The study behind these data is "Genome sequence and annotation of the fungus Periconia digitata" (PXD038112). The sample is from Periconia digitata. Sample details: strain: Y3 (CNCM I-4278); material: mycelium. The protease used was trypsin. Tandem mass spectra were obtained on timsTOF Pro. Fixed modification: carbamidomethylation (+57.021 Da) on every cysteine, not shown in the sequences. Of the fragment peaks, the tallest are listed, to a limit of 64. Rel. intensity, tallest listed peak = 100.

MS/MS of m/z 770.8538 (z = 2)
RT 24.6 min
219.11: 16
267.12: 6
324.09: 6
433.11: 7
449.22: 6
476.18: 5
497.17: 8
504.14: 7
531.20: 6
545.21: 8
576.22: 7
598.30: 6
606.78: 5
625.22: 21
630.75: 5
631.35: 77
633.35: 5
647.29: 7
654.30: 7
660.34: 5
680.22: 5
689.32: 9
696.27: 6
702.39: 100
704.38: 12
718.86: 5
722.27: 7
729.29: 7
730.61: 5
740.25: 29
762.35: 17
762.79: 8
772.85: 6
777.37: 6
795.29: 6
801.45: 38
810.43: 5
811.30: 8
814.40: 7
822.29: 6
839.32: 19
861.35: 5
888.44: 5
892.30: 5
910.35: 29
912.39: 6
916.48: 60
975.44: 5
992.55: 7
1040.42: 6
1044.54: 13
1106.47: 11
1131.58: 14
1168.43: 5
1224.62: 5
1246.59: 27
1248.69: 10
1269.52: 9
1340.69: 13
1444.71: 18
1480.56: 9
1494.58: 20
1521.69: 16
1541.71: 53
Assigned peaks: a2 (267.12); b4 (497.17); b5 (625.22); y5 (631.35); y12++ (689.32); y6 (702.39); b6 (740.25); p-NH3++ (762.35); y7 (801.45); b7-NH3 (822.29); b7 (839.32); b8 (910.35); y8 (916.48); y9 (1044.54); b10 (1106.47); y10 (1131.58); y11 (1246.59); b11 (1269.52)
Possible peptides:
#1 YMDSQDVAPVYPR 99%
Theoretical neutral mass: 1539.7028 Da | Precursor mass error: -6.3 ppm | Matched intensity: 56% | Protein match: dipeptidyl-peptidase IV (PDIGIT_LOCUS1845, A0A9W4XQD6) | Position in protein: 234-246 | Observed mass: 1539.693 Da | Order not shown by the fragments: P9-V10, P12-R13